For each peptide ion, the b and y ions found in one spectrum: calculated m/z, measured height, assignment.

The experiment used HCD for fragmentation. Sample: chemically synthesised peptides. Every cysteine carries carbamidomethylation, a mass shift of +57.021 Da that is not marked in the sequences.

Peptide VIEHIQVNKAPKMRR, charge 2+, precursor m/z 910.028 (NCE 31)
Masse 175.119, Int. 739 [y1]
Masse 479.261, Int. 410 [b4]
Masse 592.345, Int. 310 [b5]
Masse 614.359, Int. 80 [y10^2+]
Masse 670.901, Int. 200 [y11^2+]
Masse 687.408, Int. 130 [y5]
Masse 720.404, Int. 220 [b6]
Masse 739.430, Int. 999 [y12^2+]
Masse 758.445, Int. 130 [y6]
Masse 803.952, Int. 240 [y13^2+]
Masse 819.472, Int. 110 [b7]
Masse 933.515, Int. 90 [b8]
Masse 1061.610, Int. 120 [b9]
Masse 1099.652, Int. 100 [y9]
Masse 1132.647, Int. 110 [b10]
Masse 1227.710, Int. 210 [y10]
Masse 1644.937, Int. 240 [b14]

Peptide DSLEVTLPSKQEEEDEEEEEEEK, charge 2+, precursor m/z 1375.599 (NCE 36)
Masse 147.113, Int. 120 [y1]
Masse 203.066, Int. 80 [b2]
Masse 276.155, Int. 240 [y2]
Masse 316.150, Int. 310 [b3]
Masse 405.198, Int. 190 [y3]
Masse 445.193, Int. 999 [b4]
Masse 534.241, Int. 260 [y4]
Masse 544.261, Int. 290 [b5]
Masse 645.309, Int. 320 [b6]
Masse 663.283, Int. 170 [y5]
Masse 758.393, Int. 60 [b7]
Masse 792.326, Int. 110 [y6]
Masse 904.863, Int. 10 [y14^2+]
Masse 921.368, Int. 60 [y7]
Masse 996.906, Int. 110 [y16^2+]
Masse 1050.411, Int. 90 [y8]
Masse 1053.448, Int. 30 [y17^2+]
Masse 1103.972, Int. 20 [y18^2+]
Masse 1165.438, Int. 40 [y9]
Masse 1294.480, Int. 20 [y10]

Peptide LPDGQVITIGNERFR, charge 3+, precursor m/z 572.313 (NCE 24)
Masse 211.144, Int. 125 [b2]
Masse 553.309, Int. 250 [y9^2+]
Masse 602.844, Int. 250 [y10^2+]
Masse 695.383, Int. 375 [y12^2+]
Masse 752.897, Int. 999 [y13^2+]
Masse 801.423, Int. 874 [y14^2+]

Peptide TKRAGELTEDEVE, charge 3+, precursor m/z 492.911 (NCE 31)
Masse 148.060, Int. 999 [y1]
Masse 230.150, Int. 10 [b2]
Masse 247.129, Int. 150 [y2]
Masse 378.722, Int. 30 [b7^2+]
Masse 386.251, Int. 20 [b3]
Masse 429.246, Int. 70 [b8^2+]
Masse 493.767, Int. 280 [b9^2+]
Masse 551.280, Int. 849 [b10^2+]
Masse 615.802, Int. 869 [b11^2+]
Masse 643.352, Int. 90 [b6]
Masse 665.336, Int. 100 [b12^2+]
Masse 756.436, Int. 90 [b7]
Masse 857.484, Int. 60 [b8]
Masse 986.527, Int. 70 [b9]
Masse 1101.553, Int. 80 [b10]
Masse 1230.596, Int. 120 [b11]